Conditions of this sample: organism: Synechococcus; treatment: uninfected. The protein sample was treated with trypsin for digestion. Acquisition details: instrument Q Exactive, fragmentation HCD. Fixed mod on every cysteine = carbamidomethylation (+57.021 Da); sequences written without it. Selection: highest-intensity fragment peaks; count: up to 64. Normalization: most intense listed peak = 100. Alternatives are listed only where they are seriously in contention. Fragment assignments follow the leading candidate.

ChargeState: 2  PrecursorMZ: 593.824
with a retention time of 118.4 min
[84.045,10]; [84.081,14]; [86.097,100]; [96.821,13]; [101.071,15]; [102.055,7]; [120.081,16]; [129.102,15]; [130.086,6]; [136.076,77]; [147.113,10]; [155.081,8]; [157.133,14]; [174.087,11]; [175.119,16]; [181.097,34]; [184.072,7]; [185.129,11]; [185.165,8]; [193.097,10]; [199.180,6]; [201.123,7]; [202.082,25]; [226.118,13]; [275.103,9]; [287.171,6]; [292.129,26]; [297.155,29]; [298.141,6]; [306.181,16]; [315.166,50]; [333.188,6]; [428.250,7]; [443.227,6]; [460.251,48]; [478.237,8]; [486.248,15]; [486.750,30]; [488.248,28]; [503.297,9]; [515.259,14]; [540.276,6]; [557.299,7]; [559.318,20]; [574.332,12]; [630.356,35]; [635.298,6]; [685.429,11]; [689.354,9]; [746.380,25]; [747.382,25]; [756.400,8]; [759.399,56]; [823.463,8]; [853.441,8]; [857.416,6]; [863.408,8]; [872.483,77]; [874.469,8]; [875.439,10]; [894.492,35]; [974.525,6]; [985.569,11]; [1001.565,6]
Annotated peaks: {"84.045": "imm. E-H2O", "86.097": "imm. L/I", "102.055": "imm. E", "174.087": "a2", "175.119": "y1", "184.072": "b2-H2O", "201.123": "int SI", "202.082": "b2", "287.171": "a3", "297.155": "b3-H2O", "298.141": "b3-NH3", "315.166": "b3", "428.250": "b4", "443.227": "y4-NH3", "460.251": "y4", "559.318": "y5", "630.356": "y6", "759.399": "y7", "872.483": "y8", "985.569": "y9"}
Putative IDs:
1. NSILEAVPTSR 99%
PTMs: none
Chemical formula: C50H87N15O18
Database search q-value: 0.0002
Precursor neutral mass: 1185.633 Da
Order not shown by the fragments: N1-S2, P8-S10